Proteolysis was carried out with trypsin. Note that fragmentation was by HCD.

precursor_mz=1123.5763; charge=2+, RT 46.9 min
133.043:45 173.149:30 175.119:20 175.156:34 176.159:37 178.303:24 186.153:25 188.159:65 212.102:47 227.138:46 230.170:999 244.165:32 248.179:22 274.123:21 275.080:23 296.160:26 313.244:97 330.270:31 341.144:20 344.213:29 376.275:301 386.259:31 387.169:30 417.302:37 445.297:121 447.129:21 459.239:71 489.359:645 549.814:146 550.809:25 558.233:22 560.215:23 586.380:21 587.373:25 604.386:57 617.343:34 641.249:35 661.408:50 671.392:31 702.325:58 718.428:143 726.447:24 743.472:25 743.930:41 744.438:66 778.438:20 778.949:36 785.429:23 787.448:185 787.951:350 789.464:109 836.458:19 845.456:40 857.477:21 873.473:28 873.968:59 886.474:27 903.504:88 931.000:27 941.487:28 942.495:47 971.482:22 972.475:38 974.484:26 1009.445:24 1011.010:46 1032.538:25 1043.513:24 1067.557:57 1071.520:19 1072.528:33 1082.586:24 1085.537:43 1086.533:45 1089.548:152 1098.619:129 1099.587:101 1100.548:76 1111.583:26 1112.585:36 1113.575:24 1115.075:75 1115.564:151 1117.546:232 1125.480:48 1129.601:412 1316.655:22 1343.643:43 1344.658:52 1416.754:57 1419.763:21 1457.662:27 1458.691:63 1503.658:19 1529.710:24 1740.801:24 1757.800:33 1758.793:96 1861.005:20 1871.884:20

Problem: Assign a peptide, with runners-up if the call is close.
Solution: (+42.01)-ALC(+57.02)NGDSK(+229.16)PENAGGDLK(+229.16)
Estimated confidence: 99%
Competing matches: none found

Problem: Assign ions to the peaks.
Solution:
ion	m/z
C(cam) immonium	133.04
b2	227.14
cleaved tag	230.17
int(PEN)	341.14
y1	376.28
b3	387.17
int(C(+57.02)NGD)	447.13
y2	489.36
b5	558.23
y3-H2O	586.38
y3	604.39
int(GDSK(+229.16))	617.34
y4	661.41
int(SK(+229.16)PE)	671.39
y5	718.43
y10²⁺	743.93
y10²⁺ isotope	744.44
y11-H2O²⁺	778.44
y11²⁺	787.45
y11²⁺ isotope	787.95
y6	789.46
y13²⁺	873.47
y7-NH3	886.47
y7	903.50
a8	1089.55
y9-H2O	1111.58
y9-NH3	1112.59
b8	1117.55
y9	1129.60
b10	1343.64
b15	1757.80

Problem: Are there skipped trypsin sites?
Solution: No missed sites.